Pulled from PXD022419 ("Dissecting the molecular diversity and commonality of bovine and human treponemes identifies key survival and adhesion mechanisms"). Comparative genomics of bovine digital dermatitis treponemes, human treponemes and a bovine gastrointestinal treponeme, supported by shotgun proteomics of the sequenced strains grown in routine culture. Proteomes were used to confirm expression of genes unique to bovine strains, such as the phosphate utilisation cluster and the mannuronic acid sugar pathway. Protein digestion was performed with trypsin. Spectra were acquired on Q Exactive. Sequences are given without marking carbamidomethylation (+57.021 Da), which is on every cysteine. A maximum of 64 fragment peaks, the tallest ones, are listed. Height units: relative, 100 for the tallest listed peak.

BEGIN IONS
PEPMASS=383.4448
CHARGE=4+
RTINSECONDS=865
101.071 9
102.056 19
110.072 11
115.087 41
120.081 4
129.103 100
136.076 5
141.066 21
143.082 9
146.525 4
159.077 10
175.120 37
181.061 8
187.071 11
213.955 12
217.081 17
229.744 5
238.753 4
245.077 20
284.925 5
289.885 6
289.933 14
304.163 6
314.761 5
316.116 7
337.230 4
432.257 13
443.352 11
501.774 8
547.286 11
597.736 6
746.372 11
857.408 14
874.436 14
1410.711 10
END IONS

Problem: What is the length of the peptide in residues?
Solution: Number of residues: 14.

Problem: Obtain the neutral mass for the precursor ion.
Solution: 1529.750 Da [(m/z − 1.00728) × 4].

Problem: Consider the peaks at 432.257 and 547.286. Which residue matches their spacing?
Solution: The gap equals 115.029 and corresponds to aspartate (D), which has a residue mass of 115.027.

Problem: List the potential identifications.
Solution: AADEAAKQAQDKER
Estimated probability: 0.99

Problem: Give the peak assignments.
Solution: a2 115.09 | y1 175.12 | Imm-E 102.06 | y7 874.44 | y7-NH3 857.41 | y3 432.26 | y6 746.37 | y4 547.29 | b2 143.08 | Imm-Q 101.07 | y8++ 501.77 | internal-ADE 316.12 | y2 304.16